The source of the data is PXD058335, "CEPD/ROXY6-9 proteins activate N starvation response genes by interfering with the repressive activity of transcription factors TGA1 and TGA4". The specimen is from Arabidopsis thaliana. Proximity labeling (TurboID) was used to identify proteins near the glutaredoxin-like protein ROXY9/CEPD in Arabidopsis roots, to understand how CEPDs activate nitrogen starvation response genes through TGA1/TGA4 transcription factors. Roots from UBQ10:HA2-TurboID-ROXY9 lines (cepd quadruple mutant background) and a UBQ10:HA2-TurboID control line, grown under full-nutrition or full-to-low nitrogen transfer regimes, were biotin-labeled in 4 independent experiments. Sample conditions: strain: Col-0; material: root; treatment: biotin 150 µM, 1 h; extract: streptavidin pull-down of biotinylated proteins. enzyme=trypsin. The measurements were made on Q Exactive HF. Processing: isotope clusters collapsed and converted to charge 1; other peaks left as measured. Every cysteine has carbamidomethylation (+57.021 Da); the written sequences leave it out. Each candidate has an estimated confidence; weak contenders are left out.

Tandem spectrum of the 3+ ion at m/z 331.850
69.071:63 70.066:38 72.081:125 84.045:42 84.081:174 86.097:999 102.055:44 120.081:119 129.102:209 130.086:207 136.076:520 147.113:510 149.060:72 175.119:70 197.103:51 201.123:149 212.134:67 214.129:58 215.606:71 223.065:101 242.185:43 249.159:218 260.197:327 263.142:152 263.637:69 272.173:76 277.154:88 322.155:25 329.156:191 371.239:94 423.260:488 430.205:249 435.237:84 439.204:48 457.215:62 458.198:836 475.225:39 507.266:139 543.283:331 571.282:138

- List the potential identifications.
  GRDEIYLK (0.99)

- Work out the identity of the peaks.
  imm(E-H2O): 84.05
imm(K-NH3): 84.08
imm(L/I): 86.10
imm(E): 102.06
y1-H2O: 129.10
y1-NH3: 130.09
imm(Y): 136.08
y1: 147.11
b2-NH3: 197.10
y3(2+): 212.13
b2: 214.13
y2-H2O: 242.19
int(IY-CO): 249.16
y2: 260.20
int(IY): 277.15
b3: 329.16
y3: 423.26
a4: 430.21
b4: 458.20
b5: 571.28

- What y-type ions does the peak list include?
  y1, y2 and y3.